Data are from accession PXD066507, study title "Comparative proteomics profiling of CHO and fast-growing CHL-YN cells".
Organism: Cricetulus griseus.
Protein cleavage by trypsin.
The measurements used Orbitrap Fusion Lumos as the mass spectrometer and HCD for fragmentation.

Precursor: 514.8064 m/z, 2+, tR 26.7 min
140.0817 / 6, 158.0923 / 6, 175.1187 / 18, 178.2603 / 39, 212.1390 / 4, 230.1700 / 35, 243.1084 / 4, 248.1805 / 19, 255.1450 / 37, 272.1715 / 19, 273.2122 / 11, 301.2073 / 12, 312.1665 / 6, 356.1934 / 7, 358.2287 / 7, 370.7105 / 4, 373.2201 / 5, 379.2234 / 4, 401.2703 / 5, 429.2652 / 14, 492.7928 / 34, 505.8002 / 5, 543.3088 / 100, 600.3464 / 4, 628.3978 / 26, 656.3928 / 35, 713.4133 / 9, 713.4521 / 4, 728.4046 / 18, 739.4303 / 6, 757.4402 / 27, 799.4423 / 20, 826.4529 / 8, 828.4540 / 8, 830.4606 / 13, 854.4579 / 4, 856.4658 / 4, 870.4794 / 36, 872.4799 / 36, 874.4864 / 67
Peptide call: [TMT6plex]-AGANITPR (0.99)
Chemical formula: C41[13C]4H78N13[15N]O13
Calculated monoisotopic mass: 1027.5977 Da
Precursor error: +0.5 ppm
Matched intensity: 55%
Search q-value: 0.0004
Source protein: Serine/threonine-protein kinase PLK (Plk1, G3IN30)
Order not shown by the fragments: none
Identified fragments:
m/z 158.0923: y1-NH3
m/z 175.1187: y1
m/z 230.1700: tag ion
m/z 243.1084: int. GAN
m/z 255.1450: y2-NH3
m/z 272.1715: y2
m/z 273.2122: a1
m/z 301.2073: b1
m/z 356.1934: y3-NH3
m/z 358.2287: b2
m/z 373.2201: y3
m/z 401.2703: a3
m/z 429.2652: b3
m/z 505.8002: prec-H2O(2+)
m/z 543.3088: b4
m/z 600.3464: y5
m/z 628.3978: a5
m/z 656.3928: b5
m/z 728.4046: y7
m/z 739.4303: b6-H2O
m/z 757.4402: b6